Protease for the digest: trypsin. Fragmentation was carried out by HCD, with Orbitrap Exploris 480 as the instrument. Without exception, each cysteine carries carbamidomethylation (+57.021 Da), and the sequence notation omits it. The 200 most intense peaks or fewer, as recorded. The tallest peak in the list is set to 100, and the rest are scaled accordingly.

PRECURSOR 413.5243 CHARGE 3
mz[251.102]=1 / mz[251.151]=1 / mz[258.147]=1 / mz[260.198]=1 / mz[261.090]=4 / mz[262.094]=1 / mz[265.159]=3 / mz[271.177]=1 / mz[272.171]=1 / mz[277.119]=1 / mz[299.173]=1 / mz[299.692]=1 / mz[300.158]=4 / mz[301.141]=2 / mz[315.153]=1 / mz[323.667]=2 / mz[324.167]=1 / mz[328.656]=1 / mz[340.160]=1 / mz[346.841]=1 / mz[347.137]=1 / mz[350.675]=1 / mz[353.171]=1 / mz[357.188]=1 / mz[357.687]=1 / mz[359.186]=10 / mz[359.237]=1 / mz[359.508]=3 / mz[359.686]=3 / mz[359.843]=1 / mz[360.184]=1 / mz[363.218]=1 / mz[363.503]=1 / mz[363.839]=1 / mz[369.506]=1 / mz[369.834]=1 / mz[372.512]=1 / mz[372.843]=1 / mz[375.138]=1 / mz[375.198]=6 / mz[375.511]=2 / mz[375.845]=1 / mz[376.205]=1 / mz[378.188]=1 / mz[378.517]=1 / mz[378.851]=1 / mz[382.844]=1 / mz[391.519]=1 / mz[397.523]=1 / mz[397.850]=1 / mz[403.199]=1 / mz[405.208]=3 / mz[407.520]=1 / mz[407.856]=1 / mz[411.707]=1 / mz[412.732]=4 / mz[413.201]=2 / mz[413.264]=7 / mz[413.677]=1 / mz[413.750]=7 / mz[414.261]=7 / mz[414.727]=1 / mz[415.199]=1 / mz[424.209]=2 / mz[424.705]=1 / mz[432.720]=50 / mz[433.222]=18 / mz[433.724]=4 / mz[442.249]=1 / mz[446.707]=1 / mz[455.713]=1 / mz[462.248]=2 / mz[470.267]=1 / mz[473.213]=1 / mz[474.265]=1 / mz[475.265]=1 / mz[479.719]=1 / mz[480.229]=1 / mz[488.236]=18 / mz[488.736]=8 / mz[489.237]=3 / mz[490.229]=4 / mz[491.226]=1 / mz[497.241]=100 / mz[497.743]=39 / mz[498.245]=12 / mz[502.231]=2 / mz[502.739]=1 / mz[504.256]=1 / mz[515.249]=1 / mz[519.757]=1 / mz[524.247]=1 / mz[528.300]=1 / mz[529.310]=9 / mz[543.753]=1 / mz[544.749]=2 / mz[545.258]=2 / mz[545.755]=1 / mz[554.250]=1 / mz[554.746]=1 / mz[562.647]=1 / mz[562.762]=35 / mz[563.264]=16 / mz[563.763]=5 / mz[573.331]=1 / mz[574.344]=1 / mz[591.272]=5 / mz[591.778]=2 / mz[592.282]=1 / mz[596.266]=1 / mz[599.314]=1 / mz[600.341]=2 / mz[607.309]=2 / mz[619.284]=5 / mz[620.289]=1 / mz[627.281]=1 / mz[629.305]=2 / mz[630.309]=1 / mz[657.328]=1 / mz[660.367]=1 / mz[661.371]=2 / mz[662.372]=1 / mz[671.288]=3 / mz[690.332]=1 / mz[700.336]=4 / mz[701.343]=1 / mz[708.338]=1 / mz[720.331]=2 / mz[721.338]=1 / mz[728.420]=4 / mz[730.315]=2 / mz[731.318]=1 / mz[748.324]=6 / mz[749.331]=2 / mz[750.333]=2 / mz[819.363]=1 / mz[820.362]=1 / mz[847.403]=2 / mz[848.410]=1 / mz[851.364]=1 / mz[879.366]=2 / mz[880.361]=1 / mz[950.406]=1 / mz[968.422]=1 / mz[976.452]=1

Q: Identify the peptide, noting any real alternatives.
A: GGMEFARDEAR - high, 99%

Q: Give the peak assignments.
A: ME internal (261.090); ME internal isotope (262.094); EF internal (277.119); y5-NH3++ (315.153); y5++ (323.667); y5++ isotope (324.167); a4 (347.137); y6-NH3++ (350.675); y3-H2O (357.188); y6++ (359.186); y6++ isotope (359.686); b4 (375.138); y3 (375.198); y9+++ (375.511); y9+++ isotope (375.845); precursor-H2O+++ (407.520); precursor-H2O+++ isotope (407.856); y7-NH3++ (424.209); y7++ (432.720); y7++ isotope (433.222); y7++ 2nd isotope (433.724); y8-H2O++ (488.236); y8-H2O++ isotope (488.736); y8-H2O++ 2nd isotope (489.237); y4 (490.229); y8++ (497.241); y8++ isotope (497.743); y8++ 2nd isotope (498.245); EFAR internal (504.256); y9-NH3++ (554.250); y9++ (562.762); y9++ isotope (563.264); y9++ 2nd isotope (563.763); y10++ (591.272); y10++ isotope (591.778); y10++ 2nd isotope (592.282); y5-NH3 (629.305); y5-NH3 isotope (630.309); y6-NH3 (700.336); y6-NH3 isotope (701.343); y7-NH3 (847.403); y7-NH3 isotope (848.410); y8-NH3 (976.452)